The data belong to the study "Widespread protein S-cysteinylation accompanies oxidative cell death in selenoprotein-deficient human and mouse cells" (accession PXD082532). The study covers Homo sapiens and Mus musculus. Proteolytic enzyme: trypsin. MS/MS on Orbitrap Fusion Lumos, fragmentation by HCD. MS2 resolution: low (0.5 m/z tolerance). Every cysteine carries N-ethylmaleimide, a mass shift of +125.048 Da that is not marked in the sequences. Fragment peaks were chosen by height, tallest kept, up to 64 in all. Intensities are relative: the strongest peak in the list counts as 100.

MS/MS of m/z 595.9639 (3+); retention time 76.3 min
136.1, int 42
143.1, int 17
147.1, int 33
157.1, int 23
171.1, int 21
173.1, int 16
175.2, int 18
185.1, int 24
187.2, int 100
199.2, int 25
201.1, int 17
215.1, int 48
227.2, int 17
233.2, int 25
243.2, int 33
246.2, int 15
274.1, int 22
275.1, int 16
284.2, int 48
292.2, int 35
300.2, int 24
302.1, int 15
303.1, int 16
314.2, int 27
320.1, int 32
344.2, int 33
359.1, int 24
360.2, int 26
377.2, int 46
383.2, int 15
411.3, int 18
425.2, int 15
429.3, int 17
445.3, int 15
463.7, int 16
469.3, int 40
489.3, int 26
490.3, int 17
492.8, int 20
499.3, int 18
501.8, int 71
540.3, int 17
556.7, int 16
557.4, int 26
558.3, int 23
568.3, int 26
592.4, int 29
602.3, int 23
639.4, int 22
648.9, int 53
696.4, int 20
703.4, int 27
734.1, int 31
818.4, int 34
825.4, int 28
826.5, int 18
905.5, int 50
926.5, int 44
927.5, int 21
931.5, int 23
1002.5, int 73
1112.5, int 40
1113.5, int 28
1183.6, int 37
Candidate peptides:
1. [+42.0106]-NYGILADATEQVGQHK: 80%
Observed mass: 1784.870 Da
Ion assignments: 147.1 = y1 | 284.2 = y2 | 469.3 = y4 | 568.3 = y5 | 696.4 = y6 | 825.4 = y7 | 926.5 = y8 | 463.7 = y8(2+) | 499.3 = y9(2+) | 1112.5 = y10 | 556.7 = y10(2+) | 1183.6 = y11 | 592.4 = y11(2+) | 648.9 = y12(2+) | 734.1 = y14(2+) | 157.1 = b1 | 320.1 = b2 | 377.2 = b3 | 302.1 = b2-18 | 303.1 = b2-17 | 359.1 = b3-18 | 360.2 = b3-17 | 292.2 = a2 | 136.1 = immonium Y | 826.5 = y7+i | 927.5 = y8+i | 1113.5 = y10+i